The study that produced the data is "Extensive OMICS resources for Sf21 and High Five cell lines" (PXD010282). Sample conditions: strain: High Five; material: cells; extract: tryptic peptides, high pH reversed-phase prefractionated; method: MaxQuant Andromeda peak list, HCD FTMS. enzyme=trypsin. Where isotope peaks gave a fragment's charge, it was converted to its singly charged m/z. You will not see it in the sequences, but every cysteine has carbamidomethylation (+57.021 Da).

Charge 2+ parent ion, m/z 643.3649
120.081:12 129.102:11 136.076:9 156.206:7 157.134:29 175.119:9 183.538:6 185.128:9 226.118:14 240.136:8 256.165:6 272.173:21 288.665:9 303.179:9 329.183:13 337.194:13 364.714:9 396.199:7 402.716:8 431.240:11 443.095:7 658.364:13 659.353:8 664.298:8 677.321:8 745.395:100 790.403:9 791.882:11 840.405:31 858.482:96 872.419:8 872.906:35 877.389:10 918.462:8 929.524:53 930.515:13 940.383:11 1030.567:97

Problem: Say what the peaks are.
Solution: y(1) +R (175.12); y(2) +Q (303.18); y(3) +Q (431.24); y(5) +NI (658.36); y(6) +S (745.40); y(7) +L (858.48); y(8) +A (929.52); y(9) +T (1030.57); b(3) +VGV (256.17); a(2) (129.10); int. AL-CO (157.13); int. AL (185.13); int. GVTA (329.18)

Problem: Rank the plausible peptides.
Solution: VGVTALSNIQQR
How sure: 0.99

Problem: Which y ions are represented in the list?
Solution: y1, y2, y3, y5, y6, y7, y8 and y9.